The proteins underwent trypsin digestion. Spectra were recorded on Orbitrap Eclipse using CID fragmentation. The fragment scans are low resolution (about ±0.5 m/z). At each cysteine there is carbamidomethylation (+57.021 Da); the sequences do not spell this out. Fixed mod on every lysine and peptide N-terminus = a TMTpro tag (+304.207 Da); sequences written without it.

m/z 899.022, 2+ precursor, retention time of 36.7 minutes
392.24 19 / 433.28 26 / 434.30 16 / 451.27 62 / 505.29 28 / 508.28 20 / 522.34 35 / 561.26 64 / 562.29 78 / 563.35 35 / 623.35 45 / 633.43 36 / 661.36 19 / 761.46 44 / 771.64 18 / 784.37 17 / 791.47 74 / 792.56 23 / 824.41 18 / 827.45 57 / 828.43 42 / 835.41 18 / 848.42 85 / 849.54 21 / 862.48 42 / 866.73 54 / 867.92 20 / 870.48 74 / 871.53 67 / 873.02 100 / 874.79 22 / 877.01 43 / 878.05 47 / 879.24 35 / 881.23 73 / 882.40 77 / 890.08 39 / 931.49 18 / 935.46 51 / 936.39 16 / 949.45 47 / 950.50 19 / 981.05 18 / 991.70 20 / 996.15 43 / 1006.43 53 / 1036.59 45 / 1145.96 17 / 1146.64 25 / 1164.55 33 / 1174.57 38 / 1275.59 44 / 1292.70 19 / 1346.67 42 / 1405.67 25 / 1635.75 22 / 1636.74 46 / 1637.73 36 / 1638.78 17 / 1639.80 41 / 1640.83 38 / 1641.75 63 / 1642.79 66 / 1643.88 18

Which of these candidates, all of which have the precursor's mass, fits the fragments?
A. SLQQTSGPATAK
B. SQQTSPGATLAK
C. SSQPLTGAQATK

A, namely SLQQTSGPATAK. A count of matched b and y ions gives 20 for A, 6 for B and 8 for C.

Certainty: 0.99
Assignments:
* 848.42 = y6
* 791.47 = y5
* 451.27 = y1
* 1006.43 = b7
* 935.46 = y7
* 949.45 = b6
* 1036.59 = y8
* 623.35 = y3
* 1275.59 = b10
* 761.46 = b4
* 862.48 = b5
* 1346.67 = b11
* 890.08 = precursor-H2O++
* 1174.57 = b9
* 633.43 = b3
* 522.34 = y2
* 1164.55 = y9
* 505.29 = b2
* 433.28 = y1-H2O
* 1405.67 = y11
* 1146.64 = y9-H2O or a9
* 792.56 = y5 isotope
* 849.54 = y6 isotope
* 1292.70 = y10
* 392.24 = b1
* 950.50 = b6 isotope
* 931.49 = b6-H2O
* 936.39 = y7 isotope